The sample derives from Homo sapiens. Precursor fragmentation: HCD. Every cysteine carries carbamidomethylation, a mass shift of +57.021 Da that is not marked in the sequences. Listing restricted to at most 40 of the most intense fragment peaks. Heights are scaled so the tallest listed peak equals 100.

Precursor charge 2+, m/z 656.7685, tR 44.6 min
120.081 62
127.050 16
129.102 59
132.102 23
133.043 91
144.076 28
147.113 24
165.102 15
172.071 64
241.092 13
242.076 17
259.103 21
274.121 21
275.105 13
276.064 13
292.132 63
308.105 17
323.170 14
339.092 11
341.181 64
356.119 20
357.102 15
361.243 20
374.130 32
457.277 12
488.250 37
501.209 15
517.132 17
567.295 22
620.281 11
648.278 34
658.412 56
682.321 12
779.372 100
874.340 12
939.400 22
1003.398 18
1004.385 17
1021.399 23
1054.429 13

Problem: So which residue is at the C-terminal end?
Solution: L/I, that is, leucine or isoleucine.

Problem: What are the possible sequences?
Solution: NGSDCPDKFCL
Certainty: secure, 99%

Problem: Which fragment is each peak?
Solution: 779.372 [y6] | 133.043 [imm C(cam)] | 341.181 [internal PDK] | 172.071 [b2] | 292.132 [y2] | 120.081 [imm F] | 488.250 [internal PDKF] | 648.278 [internal PDKFC] | 374.130 [b4] | 144.076 [a2] | 132.102 [y1] | 1021.399 [b9] | 567.295 [y4] | 939.400 [y7] | 274.121 [y2-H2O] | 259.103 [b3] | 356.119 [b4-H2O] | 1003.398 [b9-H2O] | 308.105 [internal FC] | 242.076 [b3-NH3] | 517.132 [b5-NH3] | 357.102 [b4-NH3] | 501.209 [internal CPDK] | 1054.429 [y8] | 241.092 [b3-H2O] | 276.064 [internal DC] | 682.321 [y5] | 874.340 [b8]

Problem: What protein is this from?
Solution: Lactotransferrin (LTF, P02788), residues 642 to 652.

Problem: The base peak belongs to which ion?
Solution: The peak at m/z 779.372 is y6: the last 6 residues (PDKFCL), charge 1+.

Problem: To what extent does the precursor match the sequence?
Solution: m/z (calc) = 656.7685; error = +0.1 ppm.